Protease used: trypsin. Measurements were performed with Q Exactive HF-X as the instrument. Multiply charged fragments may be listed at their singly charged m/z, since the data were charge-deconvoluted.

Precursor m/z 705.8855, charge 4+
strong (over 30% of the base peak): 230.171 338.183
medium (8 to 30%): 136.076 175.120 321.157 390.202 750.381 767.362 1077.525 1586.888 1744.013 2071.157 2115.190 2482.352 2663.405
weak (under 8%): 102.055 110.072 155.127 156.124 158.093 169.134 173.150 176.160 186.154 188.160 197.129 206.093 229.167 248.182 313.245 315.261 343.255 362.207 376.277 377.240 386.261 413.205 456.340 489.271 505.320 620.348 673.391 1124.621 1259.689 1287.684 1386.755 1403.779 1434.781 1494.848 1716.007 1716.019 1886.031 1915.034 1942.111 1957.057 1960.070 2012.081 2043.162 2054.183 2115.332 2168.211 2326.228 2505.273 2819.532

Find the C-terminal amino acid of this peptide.
That is arginine (R).

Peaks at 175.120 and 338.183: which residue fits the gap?
Between the peaks lies a gap of 163.063, matching tyrosine (Y), for which the residue mass is 163.063.

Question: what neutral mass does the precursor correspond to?
The value is 2819.513 Da, the product of (m/z − 1.00728) and 4.

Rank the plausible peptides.
(tmt)-C(cam)VYDK(tmt)YVK(tmt)PTEPVTDYR - 99%

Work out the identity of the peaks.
{"102.055": "imm. E", "136.076": "imm. Y", "158.093": "y(1)-NH3", "169.134": "int. PV-CO", "175.120": "y(1)", "197.129": "int. PV", "230.171": "cleaved tag", "321.157": "y(2)-NH3", "338.183": "y(2)", "362.207": "a(1)", "390.202": "b(1)", "413.205": "int. PVTD", "489.271": "b(2)", "750.381": "y(6)", "767.362": "b(4)", "1077.525": "y(9)", "1124.621": "b(5)", "1259.689": "a(6)", "1287.684": "b(6)", "1386.755": "b(7)", "1434.781": "y(10)", "1716.019": "a(8)", "1744.013": "b(8)", "1942.111": "b(10)", "2043.162": "a(11)", "2054.183": "y(13)", "2071.157": "b(11)", "2168.211": "b(12)"}

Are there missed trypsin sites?
The enzyme failed to cut after K5, giving a count of 1.

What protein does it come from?
RNA exonuclease 4 (REXO4, Q9GZR2), residues 274 to 290.

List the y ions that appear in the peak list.
y1, y2, y6, y9, y10 and y13.